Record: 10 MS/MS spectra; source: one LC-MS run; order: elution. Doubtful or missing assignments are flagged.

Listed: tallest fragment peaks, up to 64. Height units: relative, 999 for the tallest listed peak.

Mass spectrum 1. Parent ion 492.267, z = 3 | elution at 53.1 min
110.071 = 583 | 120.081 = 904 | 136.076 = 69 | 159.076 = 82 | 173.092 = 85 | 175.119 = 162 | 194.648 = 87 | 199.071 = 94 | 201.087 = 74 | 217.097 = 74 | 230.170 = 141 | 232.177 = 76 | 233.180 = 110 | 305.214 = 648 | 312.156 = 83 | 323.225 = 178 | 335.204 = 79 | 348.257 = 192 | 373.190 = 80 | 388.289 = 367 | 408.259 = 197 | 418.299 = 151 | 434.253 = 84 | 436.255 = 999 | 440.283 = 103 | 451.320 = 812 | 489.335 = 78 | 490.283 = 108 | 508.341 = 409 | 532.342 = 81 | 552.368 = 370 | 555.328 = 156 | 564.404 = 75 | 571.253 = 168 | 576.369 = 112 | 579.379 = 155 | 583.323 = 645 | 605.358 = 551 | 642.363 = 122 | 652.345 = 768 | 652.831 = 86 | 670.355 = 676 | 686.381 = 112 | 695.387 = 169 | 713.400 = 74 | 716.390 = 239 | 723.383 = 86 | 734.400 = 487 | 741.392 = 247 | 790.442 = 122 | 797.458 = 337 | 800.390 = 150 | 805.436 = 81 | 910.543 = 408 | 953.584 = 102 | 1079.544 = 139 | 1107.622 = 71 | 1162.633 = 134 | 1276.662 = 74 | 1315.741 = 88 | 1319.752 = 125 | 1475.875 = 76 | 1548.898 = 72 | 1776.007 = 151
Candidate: [TMTpro]-MFSAEN[Ammonia-loss]GK[TMTpro], probability 75%
Ion assignments:
110.071 = 583 (?) | 120.081 = 904 (imm F) | 136.076 = 69 (?) | 159.076 = 82 (internal-SA) | 173.092 = 85 (internal-AE-CO) | 175.119 = 162 (?) | 194.648 = 87 (?) | 199.071 = 94 (?) | 201.087 = 74 (internal-AE) | 217.097 = 74 (?) | 230.170 = 141 (?) | 232.177 = 76 (?) | 233.180 = 110 (?) | 305.214 = 648 (whole tag) | 312.156 = 83 (?) | 323.225 = 178 (?) | 335.204 = 79 (?) | 348.257 = 192 (?) | 373.190 = 80 (?) | 388.289 = 367 (?) | 408.259 = 197 (a1) | 418.299 = 151 (?) | 434.253 = 84 (?) | 436.255 = 999 (b1) | 440.283 = 103 (?) | 451.320 = 812 (y1) | 489.335 = 78 (?) | 490.283 = 108 (?) | 508.341 = 409 (y2) | 532.342 = 81 (?) | 552.368 = 370 (?) | 555.328 = 156 (a2) | 564.404 = 75 (?) | 571.253 = 168 (?) | 576.369 = 112 (?) | 579.379 = 155 (?) | 583.323 = 645 (b2) | 605.358 = 551 (y3) | 642.363 = 122 (a3) | 652.345 = 768 (b3-H2O) | 652.831 = 86 (?) | 670.355 = 676 (b3) | 686.381 = 112 (?) | 695.387 = 169 (?) | 713.400 = 74 (a4) | 716.390 = 239 (y4-H2O) | 723.383 = 86 (b4-H2O) | 734.400 = 487 (y4) | 741.392 = 247 (b4) | 790.442 = 122 (?) | 797.458 = 337 (?) | 800.390 = 150 (?) | 805.436 = 81 (y5) | 910.543 = 408 (?) | 953.584 = 102 (?) | 1079.544 = 139 (?) | 1107.622 = 71 (?) | 1162.633 = 134 (?) | 1276.662 = 74 (?) | 1315.741 = 88 (?) | 1319.752 = 125 (?) | 1475.875 = 76 (?) | 1548.898 = 72 (?) | 1776.007 = 151 (?)

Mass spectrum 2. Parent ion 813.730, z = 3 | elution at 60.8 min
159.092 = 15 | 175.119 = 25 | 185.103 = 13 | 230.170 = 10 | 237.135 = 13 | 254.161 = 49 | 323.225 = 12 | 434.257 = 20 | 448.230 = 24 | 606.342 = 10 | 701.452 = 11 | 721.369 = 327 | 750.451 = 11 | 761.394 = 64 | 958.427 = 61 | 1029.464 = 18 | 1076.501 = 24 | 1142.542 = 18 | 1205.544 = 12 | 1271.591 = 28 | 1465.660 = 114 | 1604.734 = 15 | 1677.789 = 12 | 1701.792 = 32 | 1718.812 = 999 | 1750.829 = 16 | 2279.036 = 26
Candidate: [TMTpro]-EATDPRPYEAEN[Deamidated]AIESWR, probability 95%
Ion assignments:
159.092 = 15 (imm W) | 175.119 = 25 (y1) | 185.103 = 13 (?) | 230.170 = 10 (?) | 237.135 = 13 (?) | 254.161 = 49 (internal-PR) | 323.225 = 12 (?) | 434.257 = 20 (b1) | 448.230 = 24 (y3) | 606.342 = 10 (b3) | 701.452 = 11 (?) | 721.369 = 327 (b4) | 750.451 = 11 (?) | 761.394 = 64 (y6) | 958.427 = 61 (?) | 1029.464 = 18 (?) | 1076.501 = 24 (y9) | 1142.542 = 18 (?) | 1205.544 = 12 (y10) | 1271.591 = 28 (?) | 1465.660 = 114 (y12) | 1604.734 = 15 (y13-NH3) | 1677.789 = 12 (?) | 1701.792 = 32 (y14-NH3) | 1718.812 = 999 (y14) | 1750.829 = 16 (?) | 2279.036 = 26 (?)

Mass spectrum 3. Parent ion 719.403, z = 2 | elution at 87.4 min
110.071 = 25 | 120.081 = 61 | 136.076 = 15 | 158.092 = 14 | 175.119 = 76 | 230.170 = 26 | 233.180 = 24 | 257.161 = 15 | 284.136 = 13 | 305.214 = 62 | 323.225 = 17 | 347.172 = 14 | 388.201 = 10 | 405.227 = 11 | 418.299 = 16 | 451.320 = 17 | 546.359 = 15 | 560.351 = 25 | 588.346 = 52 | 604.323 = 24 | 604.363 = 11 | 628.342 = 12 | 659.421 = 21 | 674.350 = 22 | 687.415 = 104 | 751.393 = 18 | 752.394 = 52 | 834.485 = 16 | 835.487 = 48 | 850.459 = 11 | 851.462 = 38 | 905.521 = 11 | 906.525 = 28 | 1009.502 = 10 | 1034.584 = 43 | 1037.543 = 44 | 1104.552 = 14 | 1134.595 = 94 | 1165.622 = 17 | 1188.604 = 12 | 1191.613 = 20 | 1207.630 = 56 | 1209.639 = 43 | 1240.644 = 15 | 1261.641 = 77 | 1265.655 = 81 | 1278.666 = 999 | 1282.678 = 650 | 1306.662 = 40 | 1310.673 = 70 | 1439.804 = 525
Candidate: [TMTpro]-PWVFAQMVR, probability 90%
Ion assignments:
110.071 = 25 (?) | 120.081 = 61 (imm F) | 136.076 = 15 (?) | 158.092 = 14 (y1-NH3) | 175.119 = 76 (y1) | 230.170 = 26 (?) | 233.180 = 24 (?) | 257.161 = 15 (y2-NH3) | 284.136 = 13 (?) | 305.214 = 62 (whole tag) | 323.225 = 17 (?) | 347.172 = 14 (?) | 388.201 = 10 (y3-NH3) | 405.227 = 11 (y3) | 418.299 = 16 (?) | 451.320 = 17 (?) | 546.359 = 15 (?) | 560.351 = 25 (a2) | 588.346 = 52 (b2) | 604.323 = 24 (y5) | 604.363 = 11 (?) | 628.342 = 12 (?) | 659.421 = 21 (a3) | 674.350 = 22 (?) | 687.415 = 104 (b3) | 751.393 = 18 (y6) | 752.394 = 52 (?) | 834.485 = 16 (b4) | 835.487 = 48 (?) | 850.459 = 11 (y7) | 851.462 = 38 (?) | 905.521 = 11 (b5) | 906.525 = 28 (?) | 1009.502 = 10 (?) | 1034.584 = 43 (?) | 1037.543 = 44 (?) | 1104.552 = 14 (?) | 1134.595 = 94 (?) | 1165.622 = 17 (?) | 1188.604 = 12 (?) | 1191.613 = 20 (?) | 1207.630 = 56 (?) | 1209.639 = 43 (?) | 1240.644 = 15 (?) | 1261.641 = 77 (?) | 1265.655 = 81 (?) | 1278.666 = 999 (?) | 1282.678 = 650 (?) | 1306.662 = 40 (?) | 1310.673 = 70 (?) | 1439.804 = 525 (?)

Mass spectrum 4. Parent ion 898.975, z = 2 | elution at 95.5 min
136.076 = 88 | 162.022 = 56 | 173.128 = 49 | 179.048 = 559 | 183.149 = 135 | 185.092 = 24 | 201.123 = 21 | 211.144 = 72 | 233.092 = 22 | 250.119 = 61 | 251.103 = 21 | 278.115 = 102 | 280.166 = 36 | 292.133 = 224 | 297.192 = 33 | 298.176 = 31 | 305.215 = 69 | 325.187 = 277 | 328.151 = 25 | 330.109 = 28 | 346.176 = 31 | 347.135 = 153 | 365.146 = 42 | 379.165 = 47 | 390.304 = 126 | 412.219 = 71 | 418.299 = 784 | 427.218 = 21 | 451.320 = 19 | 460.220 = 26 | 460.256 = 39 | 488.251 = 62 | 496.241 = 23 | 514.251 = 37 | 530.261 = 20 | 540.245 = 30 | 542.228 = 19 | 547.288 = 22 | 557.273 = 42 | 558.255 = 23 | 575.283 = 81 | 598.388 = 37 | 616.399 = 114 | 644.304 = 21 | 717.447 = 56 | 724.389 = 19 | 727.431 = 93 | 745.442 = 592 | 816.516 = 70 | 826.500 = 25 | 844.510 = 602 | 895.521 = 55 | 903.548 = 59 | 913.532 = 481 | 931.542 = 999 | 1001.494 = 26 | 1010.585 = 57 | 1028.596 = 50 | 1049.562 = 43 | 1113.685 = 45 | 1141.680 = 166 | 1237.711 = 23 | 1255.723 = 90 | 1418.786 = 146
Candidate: [TMTpro]-LPTEVSPINYSLC[Carbamidomethyl], probability 99%
Ion assignments:
136.076 = 88 (imm Y) | 162.022 = 56 (?) | 173.128 = 49 (internal-SL-CO) | 179.048 = 559 (y1) | 183.149 = 135 (internal-PI-CO) | 185.092 = 24 (internal-SP) | 201.123 = 21 (internal-SL) | 211.144 = 72 (internal-PI) | 233.092 = 22 (internal-YS-H2O) | 250.119 = 61 (internal-NY-CO) | 251.103 = 21 (internal-YS) | 278.115 = 102 (internal-NY) | 280.166 = 36 (internal-SPI-H2O) | 292.133 = 224 (y2) | 297.192 = 33 (?) | 298.176 = 31 (internal-SPI) | 305.215 = 69 (whole tag) | 325.187 = 277 (internal-PIN) | 328.151 = 25 (internal-PTE) | 330.109 = 28 (?) | 346.176 = 31 (?) | 347.135 = 153 (internal-NYS-H2O) | 365.146 = 42 (internal-NYS) | 379.165 = 47 (y3) | 390.304 = 126 (a1) | 412.219 = 71 (internal-SPIN) | 418.299 = 784 (b1) | 427.218 = 21 (internal-PTEV) | 451.320 = 19 (?) | 460.220 = 26 (?) | 460.256 = 39 (?) | 488.251 = 62 (internal-PINY) | 496.241 = 23 (?) | 514.251 = 37 (internal-PTEVS) | 530.261 = 20 (?) | 540.245 = 30 (?) | 542.228 = 19 (y4) | 547.288 = 22 (?) | 557.273 = 42 (?) | 558.255 = 23 (?) | 575.283 = 81 (internal-PINYS) | 598.388 = 37 (b3-H2O) | 616.399 = 114 (b3) | 644.304 = 21 (?) | 717.447 = 56 (a4) | 724.389 = 19 (?) | 727.431 = 93 (b4-H2O) | 745.442 = 592 (b4) | 816.516 = 70 (a5) | 826.500 = 25 (b5-H2O) | 844.510 = 602 (b5) | 895.521 = 55 (?) | 903.548 = 59 (a6) | 913.532 = 481 (b6-H2O) | 931.542 = 999 (b6) | 1001.494 = 26 (?) | 1010.585 = 57 (b7-H2O) | 1028.596 = 50 (b7) | 1049.562 = 43 (?) | 1113.685 = 45 (a8) | 1141.680 = 166 (b8) | 1237.711 = 23 (b9-H2O) | 1255.723 = 90 (b9) | 1418.786 = 146 (b10)

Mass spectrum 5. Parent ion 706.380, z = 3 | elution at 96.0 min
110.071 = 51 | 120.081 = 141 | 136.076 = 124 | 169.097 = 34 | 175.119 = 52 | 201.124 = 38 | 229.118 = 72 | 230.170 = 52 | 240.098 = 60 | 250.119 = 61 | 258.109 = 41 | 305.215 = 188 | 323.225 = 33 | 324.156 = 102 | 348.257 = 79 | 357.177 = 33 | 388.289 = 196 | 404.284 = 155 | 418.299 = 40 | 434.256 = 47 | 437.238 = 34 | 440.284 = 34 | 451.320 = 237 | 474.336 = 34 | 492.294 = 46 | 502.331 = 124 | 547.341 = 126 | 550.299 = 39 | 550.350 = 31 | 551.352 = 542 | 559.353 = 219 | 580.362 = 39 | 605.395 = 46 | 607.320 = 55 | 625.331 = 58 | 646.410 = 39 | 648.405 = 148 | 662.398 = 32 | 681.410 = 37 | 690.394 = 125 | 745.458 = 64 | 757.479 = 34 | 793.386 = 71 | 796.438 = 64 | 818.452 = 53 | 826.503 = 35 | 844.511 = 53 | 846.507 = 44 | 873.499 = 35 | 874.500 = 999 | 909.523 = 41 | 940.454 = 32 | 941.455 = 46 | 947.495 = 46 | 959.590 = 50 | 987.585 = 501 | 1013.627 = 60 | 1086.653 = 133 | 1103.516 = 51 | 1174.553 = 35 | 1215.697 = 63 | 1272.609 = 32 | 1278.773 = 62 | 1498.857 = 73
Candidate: [TMTpro]-ELPLSPAYFGEDGIFR selected as M+2, probability 90%
Ion assignments:
110.071 = 51 (?) | 120.081 = 141 (imm F) | 136.076 = 124 (imm Y) | 169.097 = 34 (?) | 175.119 = 52 (y1) | 201.124 = 38 (?) | 229.118 = 72 (?) | 230.170 = 52 (?) | 240.098 = 60 (?) | 250.119 = 61 (?) | 258.109 = 41 (?) | 305.215 = 188 (whole tag) | 323.225 = 33 (?) | 324.156 = 102 (?) | 348.257 = 79 (?) | 357.177 = 33 (?) | 388.289 = 196 (?) | 404.284 = 155 (?) | 418.299 = 40 (?) | 434.256 = 47 (b1) | 437.238 = 34 (?) | 440.284 = 34 (?) | 451.320 = 237 (?) | 474.336 = 34 (?) | 492.294 = 46 (y4) | 502.331 = 124 (?) | 547.341 = 126 (b2) | 550.299 = 39 (?) | 550.350 = 31 (?) | 551.352 = 542 (?) | 559.353 = 219 (?) | 580.362 = 39 (?) | 605.395 = 46 (?) | 607.320 = 55 (y5) | 625.331 = 58 (?) | 646.410 = 39 (?) | 648.405 = 148 (?) | 662.398 = 32 (?) | 681.410 = 37 (?) | 690.394 = 125 (?) | 745.458 = 64 (?) | 757.479 = 34 (b4) | 793.386 = 71 (y7) | 796.438 = 64 (?) | 818.452 = 53 (?) | 826.503 = 35 (b5-H2O) | 844.511 = 53 (b5) | 846.507 = 44 (?) | 873.499 = 35 (?) | 874.500 = 999 (?) | 909.523 = 41 (?) | 940.454 = 32 (y8) | 941.455 = 46 (y8 iso1) | 947.495 = 46 (?) | 959.590 = 50 (?) | 987.585 = 501 (?) | 1013.627 = 60 (?) | 1086.653 = 133 (?) | 1103.516 = 51 (y9) | 1174.553 = 35 (y10) | 1215.697 = 63 (?) | 1272.609 = 32 (?) | 1278.773 = 62 (?) | 1498.857 = 73 (?)

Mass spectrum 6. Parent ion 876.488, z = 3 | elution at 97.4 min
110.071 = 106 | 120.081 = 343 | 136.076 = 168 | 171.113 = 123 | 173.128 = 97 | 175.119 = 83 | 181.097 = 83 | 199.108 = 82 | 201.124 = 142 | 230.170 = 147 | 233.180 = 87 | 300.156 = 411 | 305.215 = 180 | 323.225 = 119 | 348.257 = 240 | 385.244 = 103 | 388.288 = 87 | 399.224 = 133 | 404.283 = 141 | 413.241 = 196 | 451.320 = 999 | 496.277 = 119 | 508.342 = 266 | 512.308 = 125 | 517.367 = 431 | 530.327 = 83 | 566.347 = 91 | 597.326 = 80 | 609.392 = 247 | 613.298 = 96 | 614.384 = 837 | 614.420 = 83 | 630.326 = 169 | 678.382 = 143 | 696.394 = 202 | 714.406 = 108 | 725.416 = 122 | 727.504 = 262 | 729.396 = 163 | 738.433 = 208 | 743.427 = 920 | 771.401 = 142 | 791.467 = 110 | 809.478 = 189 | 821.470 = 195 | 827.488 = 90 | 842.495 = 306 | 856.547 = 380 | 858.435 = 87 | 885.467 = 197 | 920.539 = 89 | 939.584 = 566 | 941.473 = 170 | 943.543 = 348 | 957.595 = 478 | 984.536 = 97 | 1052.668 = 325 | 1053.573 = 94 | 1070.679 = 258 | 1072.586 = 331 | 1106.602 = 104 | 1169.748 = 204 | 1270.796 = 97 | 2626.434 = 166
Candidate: [TMTpro]-VLPLETLVTDAGEVM[Oxidation]ETGK[TMTpro] selected as M+1, probability 99%
Ion assignments:
110.071 = 106 (?) | 120.081 = 343 (?) | 136.076 = 168 (?) | 171.113 = 123 (?) | 173.128 = 97 (?) | 175.119 = 83 (?) | 181.097 = 83 (?) | 199.108 = 82 (?) | 201.124 = 142 (?) | 230.170 = 147 (?) | 233.180 = 87 (?) | 300.156 = 411 (?) | 305.215 = 180 (whole tag) | 323.225 = 119 (?) | 348.257 = 240 (?) | 385.244 = 103 (?) | 388.288 = 87 (?) | 399.224 = 133 (?) | 404.283 = 141 (b1) | 413.241 = 196 (?) | 451.320 = 999 (y1) | 496.277 = 119 (?) | 508.342 = 266 (y2) | 512.308 = 125 (?) | 517.367 = 431 (b2) | 530.327 = 83 (?) | 566.347 = 91 (?) | 597.326 = 80 (?) | 609.392 = 247 (y3) | 613.298 = 96 (?) | 614.384 = 837 (?) | 614.420 = 83 (b3) | 630.326 = 169 (?) | 678.382 = 143 (?) | 696.394 = 202 (?) | 714.406 = 108 (?) | 725.416 = 122 (?) | 727.504 = 262 (b4) | 729.396 = 163 (?) | 738.433 = 208 (y4) | 743.427 = 920 (?) | 771.401 = 142 (?) | 791.467 = 110 (?) | 809.478 = 189 (?) | 821.470 = 195 (y5-CH4SO) | 827.488 = 90 (?) | 842.495 = 306 (?) | 856.547 = 380 (b5) | 858.435 = 87 (?) | 885.467 = 197 (y5) | 920.539 = 89 (y6-CH4SO) | 939.584 = 566 (b6-H2O) | 941.473 = 170 (y15-H2O++) | 943.543 = 348 (?) | 957.595 = 478 (b6) | 984.536 = 97 (y6) | 1052.668 = 325 (b7-H2O) | 1053.573 = 94 (?) | 1070.679 = 258 (b7) | 1072.586 = 331 (?) | 1106.602 = 104 (y8-CH4SO) | 1169.748 = 204 (b8) | 1270.796 = 97 (b9) | 2626.434 = 166 (?)

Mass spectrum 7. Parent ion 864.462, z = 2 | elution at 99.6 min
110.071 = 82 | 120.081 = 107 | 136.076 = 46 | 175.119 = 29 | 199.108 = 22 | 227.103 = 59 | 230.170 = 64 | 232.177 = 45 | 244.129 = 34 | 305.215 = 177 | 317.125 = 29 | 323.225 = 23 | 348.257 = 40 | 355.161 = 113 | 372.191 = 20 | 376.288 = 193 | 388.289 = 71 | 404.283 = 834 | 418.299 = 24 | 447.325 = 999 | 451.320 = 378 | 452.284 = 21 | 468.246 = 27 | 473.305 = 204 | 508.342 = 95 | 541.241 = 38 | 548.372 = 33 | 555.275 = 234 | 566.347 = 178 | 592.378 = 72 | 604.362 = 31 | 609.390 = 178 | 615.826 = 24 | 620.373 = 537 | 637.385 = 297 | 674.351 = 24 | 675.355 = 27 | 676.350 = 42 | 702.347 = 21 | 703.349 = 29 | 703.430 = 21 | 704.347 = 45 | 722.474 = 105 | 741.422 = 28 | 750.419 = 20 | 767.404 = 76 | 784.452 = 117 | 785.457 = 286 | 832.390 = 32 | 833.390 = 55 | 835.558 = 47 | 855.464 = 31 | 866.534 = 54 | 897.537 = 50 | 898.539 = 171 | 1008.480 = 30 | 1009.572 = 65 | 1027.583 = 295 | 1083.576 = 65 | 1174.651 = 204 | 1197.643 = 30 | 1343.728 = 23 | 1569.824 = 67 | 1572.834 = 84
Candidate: [TMTpro]-VC[Trioxidation]FELFADK[TMTpro], probability 90%
Ion assignments:
110.071 = 82 (?) | 120.081 = 107 (imm F) | 136.076 = 46 (?) | 175.119 = 29 (?) | 199.108 = 22 (?) | 227.103 = 59 (?) | 230.170 = 64 (?) | 232.177 = 45 (?) | 244.129 = 34 (?) | 305.215 = 177 (whole tag) | 317.125 = 29 (?) | 323.225 = 23 (?) | 348.257 = 40 (?) | 355.161 = 113 (?) | 372.191 = 20 (?) | 376.288 = 193 (a1) | 388.289 = 71 (?) | 404.283 = 834 (b1) | 418.299 = 24 (?) | 447.325 = 999 (?) | 451.320 = 378 (y1) | 452.284 = 21 (?) | 468.246 = 27 (?) | 473.305 = 204 (?) | 508.342 = 95 (?) | 541.241 = 38 (?) | 548.372 = 33 (?) | 555.275 = 234 (b2) | 566.347 = 178 (y2) | 592.378 = 72 (?) | 604.362 = 31 (?) | 609.390 = 178 (?) | 615.826 = 24 (?) | 620.373 = 537 (?) | 637.385 = 297 (y3) | 674.351 = 24 (a3) | 675.355 = 27 (?) | 676.350 = 42 (?) | 702.347 = 21 (b3) | 703.349 = 29 (?) | 703.430 = 21 (?) | 704.347 = 45 (?) | 722.474 = 105 (?) | 741.422 = 28 (?) | 750.419 = 20 (?) | 767.404 = 76 (?) | 784.452 = 117 (y4) | 785.457 = 286 (?) | 832.390 = 32 (?) | 833.390 = 55 (?) | 835.558 = 47 (?) | 855.464 = 31 (p-H2O++) | 866.534 = 54 (?) | 897.537 = 50 (y5) | 898.539 = 171 (?) | 1008.480 = 30 (?) | 1009.572 = 65 (?) | 1027.583 = 295 (?) | 1083.576 = 65 (?) | 1174.651 = 204 (?) | 1197.643 = 30 (?) | 1343.728 = 23 (?) | 1569.824 = 67 (?) | 1572.834 = 84 (?)

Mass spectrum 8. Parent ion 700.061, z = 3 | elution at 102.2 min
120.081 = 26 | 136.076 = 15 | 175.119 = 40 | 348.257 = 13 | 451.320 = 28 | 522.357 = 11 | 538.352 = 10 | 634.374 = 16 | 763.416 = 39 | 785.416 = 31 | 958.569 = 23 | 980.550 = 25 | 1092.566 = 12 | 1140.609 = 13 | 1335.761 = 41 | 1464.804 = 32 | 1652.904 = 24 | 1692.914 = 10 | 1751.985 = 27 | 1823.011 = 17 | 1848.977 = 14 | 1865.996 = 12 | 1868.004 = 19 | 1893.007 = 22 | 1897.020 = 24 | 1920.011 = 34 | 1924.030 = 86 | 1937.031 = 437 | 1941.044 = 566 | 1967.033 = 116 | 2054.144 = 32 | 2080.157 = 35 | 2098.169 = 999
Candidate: [TMTpro]-TVEELLETGLIQVATR, carrying a sodium ion in place of a proton (+21.982 Da) at an undetermined site, probability 40%
Ion assignments:
120.081 = 26 (?) | 136.076 = 15 (?) | 175.119 = 40 (y1) | 348.257 = 13 (?) | 451.320 = 28 (?) | 522.357 = 11 (?) | 538.352 = 10 (?) | 634.374 = 16 (b3) | 763.416 = 39 (b4) | 785.416 = 31 (?) | 958.569 = 23 (y9) | 980.550 = 25 (?) | 1092.566 = 12 (y10-NH3) | 1140.609 = 13 (b7) | 1335.761 = 41 (y12) | 1464.804 = 32 (y13) | 1652.904 = 24 (b12) | 1692.914 = 10 (y15) | 1751.985 = 27 (b13) | 1823.011 = 17 (b14) | 1848.977 = 14 (?) | 1865.996 = 12 (?) | 1868.004 = 19 (?) | 1893.007 = 22 (?) | 1897.020 = 24 (?) | 1920.011 = 34 (?) | 1924.030 = 86 (?) | 1937.031 = 437 (?) | 1941.044 = 566 (?) | 1967.033 = 116 (?) | 2054.144 = 32 (?) | 2080.157 = 35 (?) | 2098.169 = 999 (p)

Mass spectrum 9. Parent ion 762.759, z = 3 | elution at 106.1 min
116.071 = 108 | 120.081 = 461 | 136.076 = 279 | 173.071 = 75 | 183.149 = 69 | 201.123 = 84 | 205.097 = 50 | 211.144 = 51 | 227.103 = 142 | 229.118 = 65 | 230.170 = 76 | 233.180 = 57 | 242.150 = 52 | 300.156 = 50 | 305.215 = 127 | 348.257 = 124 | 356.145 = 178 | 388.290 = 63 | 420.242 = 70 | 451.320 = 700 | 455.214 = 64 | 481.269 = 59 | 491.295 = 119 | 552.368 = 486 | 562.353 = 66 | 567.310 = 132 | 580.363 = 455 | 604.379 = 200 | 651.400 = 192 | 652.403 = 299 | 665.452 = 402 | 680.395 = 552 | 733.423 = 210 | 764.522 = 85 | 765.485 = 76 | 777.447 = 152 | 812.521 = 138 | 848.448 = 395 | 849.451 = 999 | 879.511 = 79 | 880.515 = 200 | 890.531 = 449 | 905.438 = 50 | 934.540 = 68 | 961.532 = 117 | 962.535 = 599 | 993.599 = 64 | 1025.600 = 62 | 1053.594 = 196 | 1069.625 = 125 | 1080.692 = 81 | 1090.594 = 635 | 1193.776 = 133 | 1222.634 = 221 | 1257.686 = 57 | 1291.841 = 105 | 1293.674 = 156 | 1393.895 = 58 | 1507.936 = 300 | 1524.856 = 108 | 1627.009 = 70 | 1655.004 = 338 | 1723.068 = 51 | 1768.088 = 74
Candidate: [TMTpro]-WLEDIQMAIDLAEK[TMTpro] selected as M+3, probability 99%
Ion assignments:
116.071 = 108 (?) | 120.081 = 461 (?) | 136.076 = 279 (?) | 173.071 = 75 (?) | 183.149 = 69 (?) | 201.123 = 84 (?) | 205.097 = 50 (?) | 211.144 = 51 (?) | 227.103 = 142 (?) | 229.118 = 65 (?) | 230.170 = 76 (?) | 233.180 = 57 (?) | 242.150 = 52 (?) | 300.156 = 50 (internal-AID) | 305.215 = 127 (whole tag) | 348.257 = 124 (?) | 356.145 = 178 (?) | 388.290 = 63 (?) | 420.242 = 70 (?) | 451.320 = 700 (y1) | 455.214 = 64 (?) | 481.269 = 59 (?) | 491.295 = 119 (b1) | 552.368 = 486 (?) | 562.353 = 66 (y2-H2O) | 567.310 = 132 (?) | 580.363 = 455 (y2) | 604.379 = 200 (b2) | 651.400 = 192 (y3) | 652.403 = 299 (y3 iso1) | 665.452 = 402 (?) | 680.395 = 552 (?) | 733.423 = 210 (b3) | 764.522 = 85 (?) | 765.485 = 76 (?) | 777.447 = 152 (?) | 812.521 = 138 (?) | 848.448 = 395 (b4) | 849.451 = 999 (b4 iso1) | 879.511 = 79 (y5) | 880.515 = 200 (y5 iso1) | 890.531 = 449 (?) | 905.438 = 50 (?) | 934.540 = 68 (?) | 961.532 = 117 (b5) | 962.535 = 599 (b5 iso1) | 993.599 = 64 (?) | 1025.600 = 62 (?) | 1053.594 = 196 (?) | 1069.625 = 125 (?) | 1080.692 = 81 (?) | 1090.594 = 635 (?) | 1193.776 = 133 (?) | 1222.634 = 221 (?) | 1257.686 = 57 (?) | 1291.841 = 105 (?) | 1293.674 = 156 (?) | 1393.895 = 58 (?) | 1507.936 = 300 (?) | 1524.856 = 108 (?) | 1627.009 = 70 (?) | 1655.004 = 338 (?) | 1723.068 = 51 (?) | 1768.088 = 74 (?)

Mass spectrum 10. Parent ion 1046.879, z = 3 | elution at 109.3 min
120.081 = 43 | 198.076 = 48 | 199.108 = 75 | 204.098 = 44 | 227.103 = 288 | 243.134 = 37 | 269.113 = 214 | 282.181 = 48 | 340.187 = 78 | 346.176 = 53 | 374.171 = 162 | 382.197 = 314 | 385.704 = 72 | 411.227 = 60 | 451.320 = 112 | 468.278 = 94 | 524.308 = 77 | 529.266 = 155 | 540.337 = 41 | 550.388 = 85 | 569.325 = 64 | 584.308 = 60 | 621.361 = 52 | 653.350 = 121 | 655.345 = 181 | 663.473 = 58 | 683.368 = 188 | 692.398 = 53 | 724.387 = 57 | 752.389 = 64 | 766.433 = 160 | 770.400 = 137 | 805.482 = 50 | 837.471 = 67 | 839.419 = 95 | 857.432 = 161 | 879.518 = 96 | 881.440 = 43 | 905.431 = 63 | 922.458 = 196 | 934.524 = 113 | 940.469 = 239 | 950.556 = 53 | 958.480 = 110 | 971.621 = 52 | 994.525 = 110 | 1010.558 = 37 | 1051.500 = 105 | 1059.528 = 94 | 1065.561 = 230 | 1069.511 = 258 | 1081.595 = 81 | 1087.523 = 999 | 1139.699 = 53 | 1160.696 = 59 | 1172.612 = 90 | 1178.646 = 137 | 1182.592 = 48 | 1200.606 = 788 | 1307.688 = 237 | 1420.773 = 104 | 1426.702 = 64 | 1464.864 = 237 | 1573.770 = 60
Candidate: [TMTpro]-YTNSSTEIPEFPIAPEIALELLMAAN, probability 90%
Ion assignments:
120.081 = 43 (imm F) | 198.076 = 48 (?) | 199.108 = 75 (internal-PE-CO) | 204.098 = 44 (y2) | 227.103 = 288 (internal-PE) | 243.134 = 37 (internal-EI) | 269.113 = 214 (?) | 282.181 = 48 (internal-PIA) | 340.187 = 78 (internal-EIP) | 346.176 = 53 (?) | 374.171 = 162 (internal-PEF) | 382.197 = 314 (?) | 385.704 = 72 (?) | 411.227 = 60 (internal-IAPE) | 451.320 = 112 (?) | 468.278 = 94 (b1) | 524.308 = 77 (internal-PEIAL) | 529.266 = 155 (?) | 540.337 = 41 (?) | 550.388 = 85 (?) | 569.325 = 64 (b2) | 584.308 = 60 (internal-PEFPI) | 621.361 = 52 (internal-PIAPEI) | 653.350 = 121 (internal-PEIALE) | 655.345 = 181 (internal-PEFPIA) | 663.473 = 58 (?) | 683.368 = 188 (b3) | 692.398 = 53 (?) | 724.387 = 57 (?) | 752.389 = 64 (b4-H2O) | 766.433 = 160 (?) | 770.400 = 137 (b4) | 805.482 = 50 (?) | 837.471 = 67 (?) | 839.419 = 95 (b5-H2O) | 857.432 = 161 (b5) | 879.518 = 96 (?) | 881.440 = 43 (?) | 905.431 = 63 (?) | 922.458 = 196 (?) | 934.524 = 113 (?) | 940.469 = 239 (b6-H2O) | 950.556 = 53 (?) | 958.480 = 110 (b6) | 971.621 = 52 (?) | 994.525 = 110 (?) | 1010.558 = 37 (?) | 1051.500 = 105 (?) | 1059.528 = 94 (a7) | 1065.561 = 230 (?) | 1069.511 = 258 (b7-H2O) | 1081.595 = 81 (?) | 1087.523 = 999 (b7) | 1139.699 = 53 (?) | 1160.696 = 59 (?) | 1172.612 = 90 (a8) | 1178.646 = 137 (?) | 1182.592 = 48 (b8-H2O) | 1200.606 = 788 (b8) | 1307.688 = 237 (?) | 1420.773 = 104 (?) | 1426.702 = 64 (b10) | 1464.864 = 237 (?) | 1573.770 = 60 (b11)

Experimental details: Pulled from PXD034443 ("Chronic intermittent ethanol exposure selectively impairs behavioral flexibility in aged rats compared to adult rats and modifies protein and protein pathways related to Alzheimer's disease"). Sample organism: Rattus norvegicus. Sample details: material: hippocampus; time: aged (70 weeks old at start); tmt mix: ethanol gavage and water gavage rats; fraction: 4. Protease for the digest: trypsin. Spectra from Q Exactive HF.